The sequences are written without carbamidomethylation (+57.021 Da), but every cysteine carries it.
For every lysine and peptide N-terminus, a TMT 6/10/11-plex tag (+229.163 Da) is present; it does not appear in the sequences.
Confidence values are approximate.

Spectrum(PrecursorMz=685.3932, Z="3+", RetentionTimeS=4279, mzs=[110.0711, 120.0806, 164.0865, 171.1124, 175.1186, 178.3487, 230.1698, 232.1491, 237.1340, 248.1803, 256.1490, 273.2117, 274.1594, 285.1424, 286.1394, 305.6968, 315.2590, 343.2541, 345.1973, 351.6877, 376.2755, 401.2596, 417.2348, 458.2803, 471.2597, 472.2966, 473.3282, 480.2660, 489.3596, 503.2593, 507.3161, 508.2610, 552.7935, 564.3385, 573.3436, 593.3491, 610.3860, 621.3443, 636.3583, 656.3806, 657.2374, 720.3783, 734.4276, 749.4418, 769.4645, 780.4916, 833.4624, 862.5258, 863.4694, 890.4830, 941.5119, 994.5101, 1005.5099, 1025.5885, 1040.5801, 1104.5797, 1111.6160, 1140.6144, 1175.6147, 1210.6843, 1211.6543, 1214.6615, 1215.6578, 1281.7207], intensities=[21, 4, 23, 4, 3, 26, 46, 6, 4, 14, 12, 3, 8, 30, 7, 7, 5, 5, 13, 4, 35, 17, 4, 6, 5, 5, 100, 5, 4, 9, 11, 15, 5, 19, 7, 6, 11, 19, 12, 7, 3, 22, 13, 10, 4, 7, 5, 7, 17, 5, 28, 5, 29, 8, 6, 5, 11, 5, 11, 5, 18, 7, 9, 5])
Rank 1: IETM(ox)LGDVAVAVHPK, 99%
Mods: oxidation on M4
Elemental formula: C86[13C]8H158N20[15N]2O26S
Cleavages seen: 13 of 14
Measured neutral mass: 2053.158 Da
Peak labels:
  110.0711 H immonium
  230.1698 intact tag
  286.1394 internal LGD
  305.6968 y3 2+
  315.2590 a1
  343.2541 b1
  376.2755 y1
  472.2966 b2
  473.3282 y2
  573.3436 b3
  610.3860 y3
  656.3806 b4-CH4SO
  720.3783 b4
  769.4645 b5-CH4SO
  780.4916 y5
  833.4624 b5
  862.5258 y6-NH3
  890.4830 b6
  941.5119 b7-CH4SO
  1005.5099 b7
  1040.5801 b8-CH4SO
  1104.5797 b8
  1111.6160 b9-CH4SO
  1175.6147 b9
  1210.6843 b10-CH4SO
  1281.7207 b11-CH4SO

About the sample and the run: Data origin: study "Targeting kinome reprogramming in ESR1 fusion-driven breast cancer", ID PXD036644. The study covers Homo sapiens and Mus musculus. Experimental condition: material: patient-derived xenograft tumor; clinical group: ER-positive breast cancer; fraction: 04. The protease here was trypsin. Spectra from LTQ Orbitrap, fragmentation method HCD.